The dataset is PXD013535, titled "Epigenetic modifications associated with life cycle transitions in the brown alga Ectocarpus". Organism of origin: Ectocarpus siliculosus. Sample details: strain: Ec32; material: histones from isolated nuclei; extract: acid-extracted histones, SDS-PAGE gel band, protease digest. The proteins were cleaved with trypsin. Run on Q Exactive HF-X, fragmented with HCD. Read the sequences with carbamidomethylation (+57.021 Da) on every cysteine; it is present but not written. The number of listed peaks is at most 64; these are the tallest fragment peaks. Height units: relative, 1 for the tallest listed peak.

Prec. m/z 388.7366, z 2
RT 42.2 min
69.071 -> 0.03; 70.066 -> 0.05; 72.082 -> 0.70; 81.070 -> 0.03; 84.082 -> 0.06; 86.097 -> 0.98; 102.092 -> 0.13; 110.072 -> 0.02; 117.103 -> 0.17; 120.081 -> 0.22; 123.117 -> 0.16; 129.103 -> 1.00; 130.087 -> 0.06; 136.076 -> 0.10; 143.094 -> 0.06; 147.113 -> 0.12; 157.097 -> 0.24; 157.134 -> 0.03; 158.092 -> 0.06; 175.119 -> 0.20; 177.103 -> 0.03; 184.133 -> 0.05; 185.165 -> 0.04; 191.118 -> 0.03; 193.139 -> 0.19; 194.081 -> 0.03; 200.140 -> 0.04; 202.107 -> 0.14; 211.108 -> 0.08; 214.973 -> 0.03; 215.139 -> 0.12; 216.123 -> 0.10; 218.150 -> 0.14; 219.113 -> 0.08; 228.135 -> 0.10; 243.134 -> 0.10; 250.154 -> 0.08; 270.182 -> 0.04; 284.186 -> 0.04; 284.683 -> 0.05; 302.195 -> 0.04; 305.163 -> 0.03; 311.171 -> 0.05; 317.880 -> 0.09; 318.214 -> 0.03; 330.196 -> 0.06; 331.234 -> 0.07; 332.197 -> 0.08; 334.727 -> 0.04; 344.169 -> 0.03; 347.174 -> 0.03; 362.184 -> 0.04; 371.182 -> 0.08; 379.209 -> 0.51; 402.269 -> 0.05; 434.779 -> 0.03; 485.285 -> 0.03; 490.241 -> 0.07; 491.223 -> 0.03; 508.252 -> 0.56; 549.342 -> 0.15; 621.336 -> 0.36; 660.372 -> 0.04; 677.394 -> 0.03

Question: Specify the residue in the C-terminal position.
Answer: K, lysine.

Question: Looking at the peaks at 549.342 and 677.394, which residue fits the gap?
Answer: The distance between the peaks is 128.052, which fits the residue mass of glutamine (Q), 128.059.

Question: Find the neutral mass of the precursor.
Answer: It comes to 775.459 Da, via (m/z − 1.00728) × 2.

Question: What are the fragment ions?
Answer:
147.11,y1+
218.15,y2+
331.23,y3+
402.27,y4+
549.34,y5+
677.39,y6+
228.14,b2+
129.10,y1-H2O+
130.09,y1-NH3+
660.37,y6-NH3+
211.11,b2-NH3+
200.14,a2+
332.20,internal FAL
347.17,internal QFA
72.08,immonium V
84.08,immonium K-NH3
86.10,immonium L/I
120.08,immonium F

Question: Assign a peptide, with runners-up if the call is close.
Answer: VQFALAK
How sure: 99%

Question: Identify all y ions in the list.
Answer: y1, y2, y3, y4, y5 and y6.

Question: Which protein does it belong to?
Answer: Uncharacterized protein (Esi_0000_0368, D8LBC1), residues 47 to 53.

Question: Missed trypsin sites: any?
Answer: It has none.

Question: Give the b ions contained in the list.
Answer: b2.